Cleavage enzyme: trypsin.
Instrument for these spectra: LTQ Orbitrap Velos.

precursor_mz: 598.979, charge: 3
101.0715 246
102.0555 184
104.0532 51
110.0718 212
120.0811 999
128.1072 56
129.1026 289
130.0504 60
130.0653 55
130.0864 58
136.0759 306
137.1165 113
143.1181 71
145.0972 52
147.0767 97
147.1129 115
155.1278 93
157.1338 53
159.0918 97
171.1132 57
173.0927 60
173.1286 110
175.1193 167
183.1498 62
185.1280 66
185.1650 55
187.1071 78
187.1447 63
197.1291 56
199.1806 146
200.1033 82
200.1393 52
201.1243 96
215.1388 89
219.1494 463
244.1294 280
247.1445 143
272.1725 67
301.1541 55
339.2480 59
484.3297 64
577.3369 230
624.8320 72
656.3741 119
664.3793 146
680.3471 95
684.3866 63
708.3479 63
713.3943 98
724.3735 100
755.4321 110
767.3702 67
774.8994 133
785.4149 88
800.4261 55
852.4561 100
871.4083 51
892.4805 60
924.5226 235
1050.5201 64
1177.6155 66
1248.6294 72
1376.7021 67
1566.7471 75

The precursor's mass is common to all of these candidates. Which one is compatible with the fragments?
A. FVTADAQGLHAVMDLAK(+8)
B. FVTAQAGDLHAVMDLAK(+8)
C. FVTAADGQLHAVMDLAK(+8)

Chosen: B (FVTAQAGDLHAVMDLAK(+8)). The matched b and y ions number 9 for A, 12 for B and 9 for C.

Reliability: 0.99
Peak identities: 101.07 is Imm-Q, 104.05 is Imm-M, 110.07 is Imm-H, 120.08 is Imm-F, 137.12 is y1-H2O, 155.13 is y1, 219.15 is a2, 247.14 is b2, 339.25 is y3, 624.83 is y12 2+, 680.35 is y13-NH3 2+, 684.39 is y6, 724.37 is y14 2+, 755.43 is y7, 774.90 is y15 2+, 892.48 is y8, 1177.62 is y11, 1248.63 is y12, 1376.70 is y13